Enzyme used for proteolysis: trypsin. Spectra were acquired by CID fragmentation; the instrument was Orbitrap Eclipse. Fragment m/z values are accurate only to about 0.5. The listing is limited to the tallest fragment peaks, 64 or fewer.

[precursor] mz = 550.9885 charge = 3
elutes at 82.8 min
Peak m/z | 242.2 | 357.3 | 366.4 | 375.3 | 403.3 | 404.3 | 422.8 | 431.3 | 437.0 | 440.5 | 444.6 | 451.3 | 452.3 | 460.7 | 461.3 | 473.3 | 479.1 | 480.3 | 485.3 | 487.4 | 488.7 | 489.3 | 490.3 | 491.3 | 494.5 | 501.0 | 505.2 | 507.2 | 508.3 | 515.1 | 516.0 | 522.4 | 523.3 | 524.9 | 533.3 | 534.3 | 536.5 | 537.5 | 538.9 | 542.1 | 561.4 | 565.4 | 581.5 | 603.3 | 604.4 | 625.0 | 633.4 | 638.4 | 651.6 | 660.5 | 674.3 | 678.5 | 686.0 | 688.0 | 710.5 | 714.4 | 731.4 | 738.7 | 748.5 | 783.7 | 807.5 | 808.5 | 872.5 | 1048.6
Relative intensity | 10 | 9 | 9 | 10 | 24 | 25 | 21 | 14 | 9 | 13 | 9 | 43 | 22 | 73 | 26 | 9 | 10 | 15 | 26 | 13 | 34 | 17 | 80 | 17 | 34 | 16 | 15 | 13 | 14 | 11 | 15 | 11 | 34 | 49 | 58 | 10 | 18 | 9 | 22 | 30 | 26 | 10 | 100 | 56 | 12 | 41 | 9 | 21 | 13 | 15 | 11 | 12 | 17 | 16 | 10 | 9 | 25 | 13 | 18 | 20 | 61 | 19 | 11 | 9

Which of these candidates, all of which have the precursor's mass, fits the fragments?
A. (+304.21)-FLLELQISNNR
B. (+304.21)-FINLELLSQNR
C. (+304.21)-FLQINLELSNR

Best fit: A
Per candidate, the matched b and y ions number 12 for A, 2 for B and 7 for C.

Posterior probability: 99%
Annotated peaks: 403.3: y3+, 490.3: y4+, 603.3: y5+, 731.4: y6+, 366.4: y6++, 422.8: y7++, 487.4: y8++, 565.4: b2+, 678.5: b3+, 807.5: b4+, 460.7: b5++, 1048.6: b6+, 524.9: b6++, 581.5: b7++, 625.0: b8++, 714.4: y6-NH3+, 516.0: b6-H2O++, 491.3: y4+ iso1, 604.4: y5+ iso1, 808.5: b4+ iso1